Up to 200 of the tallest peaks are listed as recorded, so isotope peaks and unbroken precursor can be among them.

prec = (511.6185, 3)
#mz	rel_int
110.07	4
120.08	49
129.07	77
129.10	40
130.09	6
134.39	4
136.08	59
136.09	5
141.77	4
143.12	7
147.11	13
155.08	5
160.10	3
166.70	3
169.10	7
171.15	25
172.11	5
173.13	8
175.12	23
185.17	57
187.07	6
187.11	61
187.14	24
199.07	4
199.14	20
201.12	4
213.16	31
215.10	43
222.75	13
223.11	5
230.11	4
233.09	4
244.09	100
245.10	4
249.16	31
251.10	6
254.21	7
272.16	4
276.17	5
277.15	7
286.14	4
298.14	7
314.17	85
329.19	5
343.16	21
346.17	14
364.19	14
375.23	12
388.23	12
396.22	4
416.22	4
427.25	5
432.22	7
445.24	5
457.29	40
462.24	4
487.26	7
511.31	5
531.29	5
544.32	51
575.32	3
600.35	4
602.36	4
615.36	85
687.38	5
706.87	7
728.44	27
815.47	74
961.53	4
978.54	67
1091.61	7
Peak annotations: 129.07: b2, 129.10: y1-H2O, 130.09: y1-NH3, 136.08: imm. Y, 147.11: y1, 155.08: internal-PG, 171.15: internal-VV-CO, 172.11: y3-NH3++, 173.13: internal-SL-CO, 185.17: internal-VI-CO, 187.07: internal-AD, 187.11: internal-DV-CO, 199.14: internal-VV, 201.12: internal-SL, 213.16: internal-VI, 215.10: internal-DV, 223.11: internal-YS-CO, 233.09: internal-YS-H2O, 244.09: b3, 245.10: b3 isotope, 249.16: internal-IY-CO, 251.10: internal-YS, 272.16: internal-SLA, 277.15: internal-IY, 343.16: b4, 346.17: internal-IYS-H2O, 364.19: internal-IYS, 427.25: internal-DVVI, 457.29: y4, 544.32: y5, 615.36: y6, 728.44: y7, 815.47: y8, 978.54: y9, 1091.61: y10
Rank 1: GADVVIYSLASPGRK (prob. 99%)
Mods: none
Elemental formula: C68H113N19O21
Precursor error: -1.4 ppm
Share of listed intensity explained: 74%
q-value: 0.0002
Precursor neutral mass: 1531.834 Da
Residues whose order the peaks leave open: G1-A2, P12-R14

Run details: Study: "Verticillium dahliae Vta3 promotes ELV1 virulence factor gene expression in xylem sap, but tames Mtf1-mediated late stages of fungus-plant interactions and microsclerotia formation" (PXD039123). The sample derives from Verticillium dahliae JR2. Digestion was done with trypsin. The measurements were made on Q Exactive HF. Note that fragments of known charge are reported as if singly charged.